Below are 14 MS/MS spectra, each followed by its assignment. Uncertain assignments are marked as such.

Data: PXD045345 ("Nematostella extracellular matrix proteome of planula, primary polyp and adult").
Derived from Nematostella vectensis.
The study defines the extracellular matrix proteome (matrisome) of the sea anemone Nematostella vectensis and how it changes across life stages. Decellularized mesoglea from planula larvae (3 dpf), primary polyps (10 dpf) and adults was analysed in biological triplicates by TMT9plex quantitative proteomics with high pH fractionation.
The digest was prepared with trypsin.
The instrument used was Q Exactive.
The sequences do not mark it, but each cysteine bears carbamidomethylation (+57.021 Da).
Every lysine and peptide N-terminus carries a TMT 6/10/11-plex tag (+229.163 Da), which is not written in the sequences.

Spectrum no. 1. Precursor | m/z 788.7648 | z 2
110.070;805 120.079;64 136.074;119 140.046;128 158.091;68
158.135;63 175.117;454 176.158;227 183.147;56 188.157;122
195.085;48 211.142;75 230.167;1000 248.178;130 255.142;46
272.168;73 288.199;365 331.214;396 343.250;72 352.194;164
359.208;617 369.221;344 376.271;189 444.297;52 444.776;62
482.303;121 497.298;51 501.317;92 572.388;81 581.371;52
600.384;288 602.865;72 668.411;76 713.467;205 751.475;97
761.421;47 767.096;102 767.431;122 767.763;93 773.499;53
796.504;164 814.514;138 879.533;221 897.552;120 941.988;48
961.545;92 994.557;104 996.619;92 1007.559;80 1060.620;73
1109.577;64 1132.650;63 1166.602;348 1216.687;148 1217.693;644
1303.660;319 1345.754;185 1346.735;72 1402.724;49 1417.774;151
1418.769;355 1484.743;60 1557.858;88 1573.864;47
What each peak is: no assignments
Proposed sequence: none found
Observed mass: 1575.515 Da

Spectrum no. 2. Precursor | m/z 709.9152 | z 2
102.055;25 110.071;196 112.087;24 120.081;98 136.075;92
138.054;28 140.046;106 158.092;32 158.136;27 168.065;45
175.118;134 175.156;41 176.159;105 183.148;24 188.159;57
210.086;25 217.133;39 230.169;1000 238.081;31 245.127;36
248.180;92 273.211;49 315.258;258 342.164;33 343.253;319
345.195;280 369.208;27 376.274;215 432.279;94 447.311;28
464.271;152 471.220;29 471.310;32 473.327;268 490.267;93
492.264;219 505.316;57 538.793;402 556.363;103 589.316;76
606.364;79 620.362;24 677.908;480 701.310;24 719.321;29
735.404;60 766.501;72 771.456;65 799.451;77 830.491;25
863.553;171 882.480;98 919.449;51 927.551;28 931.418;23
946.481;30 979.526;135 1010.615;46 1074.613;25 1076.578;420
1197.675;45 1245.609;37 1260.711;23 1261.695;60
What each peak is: {"y1": 376.27, "y2": 505.32, "y3": 606.36, "y4": 735.40, "y5": 882.48, "y6": 979.53, "y6++": 490.27, "y7": 1076.58, "y7++": 538.79, "b1": 343.25, "a1": 315.26, "int PPFE": 471.22, "int PPFETE": 701.31, "E immonium": 102.06, "F immonium": 120.08, "intact tag": 230.17}
Proposed sequence: LPPFETEK
Certainty: 95%
Share of listed intensity explained: 47%
Observed mass: 1417.816 Da
Order not fixed by the main ion series: none

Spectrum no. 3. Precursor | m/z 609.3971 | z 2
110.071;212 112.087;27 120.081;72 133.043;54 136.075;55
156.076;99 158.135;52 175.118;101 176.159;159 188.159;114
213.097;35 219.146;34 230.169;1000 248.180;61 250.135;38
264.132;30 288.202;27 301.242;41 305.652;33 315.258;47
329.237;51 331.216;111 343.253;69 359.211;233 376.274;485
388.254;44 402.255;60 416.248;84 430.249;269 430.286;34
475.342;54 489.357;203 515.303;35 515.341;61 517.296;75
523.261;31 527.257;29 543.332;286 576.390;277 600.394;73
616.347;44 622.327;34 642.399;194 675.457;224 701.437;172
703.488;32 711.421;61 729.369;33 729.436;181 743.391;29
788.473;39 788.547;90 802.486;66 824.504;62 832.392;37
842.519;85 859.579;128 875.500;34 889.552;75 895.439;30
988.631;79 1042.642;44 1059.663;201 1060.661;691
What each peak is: {"y1": 376.27, "y2": 489.36, "y3": 576.39, "y4": 675.46, "y5": 788.55, "y6": 859.58, "b1": 359.21, "b2": 430.25, "b3": 543.33, "b4": 642.40, "b5": 729.44, "b6": 842.52, "b5-H2O": 711.42, "b6-H2O": 824.50, "a1": 331.22, "a2": 402.26, "a3": 515.34, "a5": 701.44, "p-H2O++": 600.39, "intact tag": 230.17}
Proposed sequence: EAIVSIK
Certainty: 90%
Share of listed intensity explained: 57%
Observed mass: 1216.780 Da
Order not fixed by the main ion series: none

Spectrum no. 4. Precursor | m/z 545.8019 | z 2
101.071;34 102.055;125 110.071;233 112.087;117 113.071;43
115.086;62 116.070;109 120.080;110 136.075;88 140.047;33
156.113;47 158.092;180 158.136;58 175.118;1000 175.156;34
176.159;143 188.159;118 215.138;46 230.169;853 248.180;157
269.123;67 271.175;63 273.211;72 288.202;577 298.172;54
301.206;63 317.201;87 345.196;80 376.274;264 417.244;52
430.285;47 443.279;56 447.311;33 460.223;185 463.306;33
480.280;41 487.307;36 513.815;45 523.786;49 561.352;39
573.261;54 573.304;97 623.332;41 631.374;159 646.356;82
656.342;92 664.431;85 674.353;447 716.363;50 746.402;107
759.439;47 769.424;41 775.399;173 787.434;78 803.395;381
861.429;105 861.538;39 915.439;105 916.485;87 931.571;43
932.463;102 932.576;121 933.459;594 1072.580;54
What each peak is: {"y1": 175.12, "y3": 417.24, "y5": 631.37, "y6": 746.40, "b1": 345.20, "b2": 460.22, "b3": 573.30, "b4": 674.35, "b5": 787.43, "b6": 916.49, "y1-NH3": 158.09, "b4-H2O": 656.34, "b5-H2O": 769.42, "a1": 317.20, "a4": 646.36, "a5": 759.44, "E immonium": 102.06, "R-NH3 immonium": 112.09, "intact tag": 230.17}
Proposed sequence: DDLTIER
Certainty: 85%
Other contenders: other (prob. 15%)
Share of listed intensity explained: 45%
Observed mass: 1089.589 Da
Order not fixed by the main ion series: none

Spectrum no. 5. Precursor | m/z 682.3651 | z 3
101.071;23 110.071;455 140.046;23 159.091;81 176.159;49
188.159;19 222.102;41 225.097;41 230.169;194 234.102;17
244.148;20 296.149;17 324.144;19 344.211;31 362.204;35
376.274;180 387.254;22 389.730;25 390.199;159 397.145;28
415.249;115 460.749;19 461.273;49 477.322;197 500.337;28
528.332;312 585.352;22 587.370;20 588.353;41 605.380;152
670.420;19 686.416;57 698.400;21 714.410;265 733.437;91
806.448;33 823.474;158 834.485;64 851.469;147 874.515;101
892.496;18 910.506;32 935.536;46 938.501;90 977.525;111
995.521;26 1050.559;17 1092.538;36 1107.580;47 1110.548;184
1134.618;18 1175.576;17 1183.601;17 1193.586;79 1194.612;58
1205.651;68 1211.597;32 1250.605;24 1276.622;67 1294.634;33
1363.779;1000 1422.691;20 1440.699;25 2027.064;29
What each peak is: no assignments
Proposed sequence: no reliable match
Observed mass: 2044.073 Da

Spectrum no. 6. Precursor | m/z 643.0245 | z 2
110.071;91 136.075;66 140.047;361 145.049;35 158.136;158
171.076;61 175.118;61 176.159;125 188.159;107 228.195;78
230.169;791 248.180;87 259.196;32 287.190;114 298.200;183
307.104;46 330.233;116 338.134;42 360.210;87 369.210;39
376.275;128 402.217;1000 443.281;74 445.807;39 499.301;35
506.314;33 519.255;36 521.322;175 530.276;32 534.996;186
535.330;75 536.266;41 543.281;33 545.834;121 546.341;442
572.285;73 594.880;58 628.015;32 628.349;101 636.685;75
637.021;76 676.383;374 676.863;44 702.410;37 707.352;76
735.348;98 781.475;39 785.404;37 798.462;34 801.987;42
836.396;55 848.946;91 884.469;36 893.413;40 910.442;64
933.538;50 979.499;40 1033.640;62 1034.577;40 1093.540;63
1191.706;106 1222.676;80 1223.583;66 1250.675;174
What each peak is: no assignments
Proposed sequence: unassigned
Observed mass: 1284.034 Da

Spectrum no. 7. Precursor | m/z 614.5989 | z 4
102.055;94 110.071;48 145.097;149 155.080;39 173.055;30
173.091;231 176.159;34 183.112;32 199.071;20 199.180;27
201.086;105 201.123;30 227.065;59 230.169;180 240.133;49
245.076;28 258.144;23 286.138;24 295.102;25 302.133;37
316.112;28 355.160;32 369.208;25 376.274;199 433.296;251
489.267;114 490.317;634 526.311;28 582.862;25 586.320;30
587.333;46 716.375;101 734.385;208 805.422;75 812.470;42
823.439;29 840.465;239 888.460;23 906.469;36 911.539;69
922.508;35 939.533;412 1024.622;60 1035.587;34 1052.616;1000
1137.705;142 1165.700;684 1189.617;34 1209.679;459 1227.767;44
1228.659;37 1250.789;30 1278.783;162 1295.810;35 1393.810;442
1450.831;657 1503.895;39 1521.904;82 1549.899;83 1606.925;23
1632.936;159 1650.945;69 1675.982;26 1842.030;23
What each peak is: {"y1": 376.27, "y2": 433.30, "y3": 490.32, "y5": 734.39, "y6": 805.42, "y7": 906.47, "b5": 840.47, "b6": 939.53, "b7": 1052.62, "b8": 1165.70, "b9": 1278.78, "b10": 1393.81, "b11": 1450.83, "b12": 1549.90, "b13": 1650.95, "y4-H2O": 587.33, "y5-H2O": 716.38, "y7-H2O": 888.46, "b5-NH3": 823.44, "b6-NH3": 922.51, "b7-NH3": 1035.59, "b13-H2O": 1632.94, "a5": 812.47, "a6": 911.54, "a7": 1024.62, "a8": 1137.71, "a9": 1250.79, "a12": 1521.90, "int TA-CO": 145.10, "int GP": 155.08, "int DG": 173.06, "int TA": 173.09, "int VT-H2O": 183.11, "int AE": 201.09, "int VT": 201.12, "int ED-H2O": 227.07, "int GVT-H2O": 240.13, "int ED": 245.08, "int GVT": 258.14, "int IDG": 286.14, "int TAE": 302.13, "int AED": 316.11, "E immonium": 102.06, "H immonium": 110.07, "intact tag": 230.17}
Proposed sequence: RGPYHVLIIDGVTAEDGGK
Certainty: 99%
Share of listed intensity explained: 87%
Observed mass: 2454.366 Da
Order not fixed by the main ion series: R1-H5, E15-D16

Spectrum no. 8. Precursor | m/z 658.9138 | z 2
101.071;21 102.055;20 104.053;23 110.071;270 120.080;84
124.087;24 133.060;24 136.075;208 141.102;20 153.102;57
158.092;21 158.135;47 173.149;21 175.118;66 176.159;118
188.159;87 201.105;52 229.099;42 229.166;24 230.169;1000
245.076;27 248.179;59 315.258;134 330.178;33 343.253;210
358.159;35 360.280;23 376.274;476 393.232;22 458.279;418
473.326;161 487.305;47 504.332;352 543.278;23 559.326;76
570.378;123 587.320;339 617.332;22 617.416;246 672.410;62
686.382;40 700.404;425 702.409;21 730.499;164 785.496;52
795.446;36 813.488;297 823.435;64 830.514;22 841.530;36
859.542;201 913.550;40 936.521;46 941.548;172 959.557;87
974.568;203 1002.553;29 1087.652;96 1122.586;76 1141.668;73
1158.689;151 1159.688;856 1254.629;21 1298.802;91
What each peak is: {"y1": 376.27, "y2": 504.33, "y3": 617.42, "y4": 730.50, "y5": 859.54, "b2": 458.28, "b3": 587.32, "b4": 700.40, "b5": 813.49, "b6": 941.55, "y2-NH3": 487.31, "y5-H2O": 841.53, "a3": 559.33, "a4": 672.41, "a5": 785.50, "a6": 913.55, "Q immonium": 101.07, "E immonium": 102.06, "intact tag": 230.17}
Proposed sequence: EVELLQK
Certainty: 75%
Other contenders: other (prob. 25%)
Observed mass: 1315.813 Da

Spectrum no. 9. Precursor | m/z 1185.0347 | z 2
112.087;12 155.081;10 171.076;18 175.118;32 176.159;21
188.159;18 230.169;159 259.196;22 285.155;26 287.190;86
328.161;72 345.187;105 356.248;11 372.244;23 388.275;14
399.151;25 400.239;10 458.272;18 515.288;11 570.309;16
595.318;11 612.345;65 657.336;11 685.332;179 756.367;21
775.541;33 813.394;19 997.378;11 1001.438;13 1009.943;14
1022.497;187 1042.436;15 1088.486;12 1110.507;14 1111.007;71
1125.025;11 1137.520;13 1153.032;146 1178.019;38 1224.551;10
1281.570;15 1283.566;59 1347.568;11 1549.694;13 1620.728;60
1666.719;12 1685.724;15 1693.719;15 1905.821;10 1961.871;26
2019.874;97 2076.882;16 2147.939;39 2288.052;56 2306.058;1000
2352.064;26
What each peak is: no assignments
Proposed sequence: unidentified
Observed mass: 2368.055 Da

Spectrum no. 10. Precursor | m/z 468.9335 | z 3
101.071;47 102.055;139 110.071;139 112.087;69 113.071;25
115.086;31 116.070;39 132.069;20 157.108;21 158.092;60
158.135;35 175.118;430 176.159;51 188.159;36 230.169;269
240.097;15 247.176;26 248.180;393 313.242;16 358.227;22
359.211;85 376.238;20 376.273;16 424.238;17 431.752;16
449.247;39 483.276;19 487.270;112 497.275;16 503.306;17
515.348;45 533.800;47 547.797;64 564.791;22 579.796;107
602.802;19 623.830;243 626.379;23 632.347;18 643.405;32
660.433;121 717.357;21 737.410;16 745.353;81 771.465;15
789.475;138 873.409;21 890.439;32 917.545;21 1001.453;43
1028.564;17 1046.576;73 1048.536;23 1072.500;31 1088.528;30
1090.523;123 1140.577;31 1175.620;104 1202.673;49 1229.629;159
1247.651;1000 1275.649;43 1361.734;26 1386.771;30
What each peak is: {"y1": 175.12, "y3": 660.43, "y4": 789.48, "y6": 1046.58, "b1": 359.21, "b2": 487.27, "b4": 745.35, "b5": 873.41, "y1-H2O": 157.11, "y1-NH3": 158.09, "y2-NH3": 515.35, "y3-NH3": 643.41, "y4-H2O": 771.47, "y6-H2O": 1028.56, "a4": 717.36, "Q immonium": 101.07, "E immonium": 102.06, "R-NH3 immonium": 112.09, "intact tag": 230.17}
Proposed sequence: EQEEQKR
Certainty: 95%
Share of listed intensity explained: 35%
Observed mass: 1403.779 Da
Order not fixed by the main ion series: none

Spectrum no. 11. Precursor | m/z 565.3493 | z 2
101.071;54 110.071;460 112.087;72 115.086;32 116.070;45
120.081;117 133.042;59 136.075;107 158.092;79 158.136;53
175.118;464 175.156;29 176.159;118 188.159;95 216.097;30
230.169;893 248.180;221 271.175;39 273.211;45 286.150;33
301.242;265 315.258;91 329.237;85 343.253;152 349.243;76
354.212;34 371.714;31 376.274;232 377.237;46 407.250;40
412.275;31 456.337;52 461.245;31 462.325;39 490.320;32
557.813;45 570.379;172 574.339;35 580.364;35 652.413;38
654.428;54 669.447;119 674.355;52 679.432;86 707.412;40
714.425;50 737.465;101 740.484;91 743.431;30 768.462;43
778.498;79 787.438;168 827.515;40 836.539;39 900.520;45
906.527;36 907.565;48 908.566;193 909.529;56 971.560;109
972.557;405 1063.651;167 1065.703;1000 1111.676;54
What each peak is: {"y1": 175.12, "y4": 461.25, "y6": 674.36, "y7": 787.44, "b1": 343.25, "b2": 456.34, "b3": 570.38, "b4": 669.45, "b5": 740.48, "b6": 827.52, "y1-NH3": 158.09, "y2-NH3": 286.15, "a1": 315.26, "Q immonium": 101.07, "R-NH3 immonium": 112.09, "intact tag": 230.17}
Proposed sequence: ILNVASQR
Certainty: 95%
Share of listed intensity explained: 33%
Observed mass: 1128.684 Da
Order not fixed by the main ion series: none

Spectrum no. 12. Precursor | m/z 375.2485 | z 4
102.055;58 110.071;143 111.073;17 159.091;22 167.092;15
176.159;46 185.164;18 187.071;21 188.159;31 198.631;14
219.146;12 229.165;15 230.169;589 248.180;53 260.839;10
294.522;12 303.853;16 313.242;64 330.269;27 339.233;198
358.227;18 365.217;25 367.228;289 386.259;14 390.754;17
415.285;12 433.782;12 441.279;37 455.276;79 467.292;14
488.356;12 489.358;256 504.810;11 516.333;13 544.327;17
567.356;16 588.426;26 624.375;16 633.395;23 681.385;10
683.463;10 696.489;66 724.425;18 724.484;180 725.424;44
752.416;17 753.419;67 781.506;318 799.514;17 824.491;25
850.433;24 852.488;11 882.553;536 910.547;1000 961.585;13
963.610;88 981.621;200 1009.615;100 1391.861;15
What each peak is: {"y2": 489.36, "y3": 588.43, "b1": 367.23, "b2": 724.48, "b3": 781.51, "b4": 910.55, "b5": 1009.62, "a1": 339.23, "a2": 696.49, "a4": 882.55, "a5": 981.62, "int GE": 187.07, "int KG": 415.29, "int KGE": 544.33, "E immonium": 102.06, "H immonium": 110.07, "intact tag": 230.17, "H immonium M+1": 111.07}
Proposed sequence: HKGEVIK
Certainty: 75%
Other contenders: other (prob. 25%)
Observed mass: 1496.965 Da

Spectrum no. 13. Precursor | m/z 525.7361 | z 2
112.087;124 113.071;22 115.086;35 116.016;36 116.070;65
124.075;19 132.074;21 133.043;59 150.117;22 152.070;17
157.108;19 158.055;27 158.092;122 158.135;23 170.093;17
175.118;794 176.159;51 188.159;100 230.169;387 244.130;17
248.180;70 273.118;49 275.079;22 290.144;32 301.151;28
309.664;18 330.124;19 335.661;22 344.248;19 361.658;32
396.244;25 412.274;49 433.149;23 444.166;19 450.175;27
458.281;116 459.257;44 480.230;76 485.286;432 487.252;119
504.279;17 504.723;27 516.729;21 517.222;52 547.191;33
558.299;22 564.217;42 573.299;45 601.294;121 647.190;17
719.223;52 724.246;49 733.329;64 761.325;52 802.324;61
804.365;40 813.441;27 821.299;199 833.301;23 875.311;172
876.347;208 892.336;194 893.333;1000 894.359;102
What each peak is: no assignments
Proposed sequence: unidentified
Observed mass: 1049.458 Da

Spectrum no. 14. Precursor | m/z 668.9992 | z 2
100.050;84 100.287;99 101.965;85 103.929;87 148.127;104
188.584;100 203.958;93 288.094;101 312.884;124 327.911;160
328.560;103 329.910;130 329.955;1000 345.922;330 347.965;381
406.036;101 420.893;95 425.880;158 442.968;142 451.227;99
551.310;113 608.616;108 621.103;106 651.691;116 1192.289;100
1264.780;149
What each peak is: no assignments
Proposed sequence: no confident match
Observed mass: 1335.984 Da